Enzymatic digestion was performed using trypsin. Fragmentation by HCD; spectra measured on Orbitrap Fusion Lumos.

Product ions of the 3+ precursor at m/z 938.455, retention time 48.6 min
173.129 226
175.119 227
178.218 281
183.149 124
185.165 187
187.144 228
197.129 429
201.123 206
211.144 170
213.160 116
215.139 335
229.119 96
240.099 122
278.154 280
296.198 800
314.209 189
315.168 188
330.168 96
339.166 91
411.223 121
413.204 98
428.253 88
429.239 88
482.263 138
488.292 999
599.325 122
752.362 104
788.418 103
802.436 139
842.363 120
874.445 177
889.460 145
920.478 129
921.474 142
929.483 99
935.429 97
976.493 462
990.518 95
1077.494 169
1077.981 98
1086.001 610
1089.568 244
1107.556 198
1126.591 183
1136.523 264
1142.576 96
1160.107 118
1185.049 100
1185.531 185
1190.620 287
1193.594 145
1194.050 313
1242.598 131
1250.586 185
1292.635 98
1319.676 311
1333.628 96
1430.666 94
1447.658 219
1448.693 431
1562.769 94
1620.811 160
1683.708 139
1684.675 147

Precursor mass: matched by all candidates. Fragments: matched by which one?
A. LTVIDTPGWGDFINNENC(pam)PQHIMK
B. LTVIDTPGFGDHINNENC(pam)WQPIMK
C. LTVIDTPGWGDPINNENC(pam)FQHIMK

Answer: B

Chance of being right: 0.90
Peaks accounted for:
- y2, 278.15
- y4, 488.29
- y6, 802.44
- y7, 976.49
- y10, 1333.63
- y11, 1447.66
- y15^2, 935.43
- y18^2, 1086.00
- y19^2, 1136.52
- y20^2, 1194.05
- y21^2, 1250.59
- b2, 215.14
- b3, 314.21
- y5-NH3, 599.33
- y18-NH3^2, 1077.49
- y20-H2O^2, 1185.05
- y20-NH3^2, 1185.53
- b2-H2O, 197.13
- b3-H2O, 296.20
- a2, 187.14
- int TV-CO, 173.13
- int PI-CO, 183.15
- int VI-CO, 185.17
- int TV, 201.12
- int PI, 211.14
- int VI, 213.16
- int ID, 229.12
- int IDT, 330.17
- int TVID, 429.24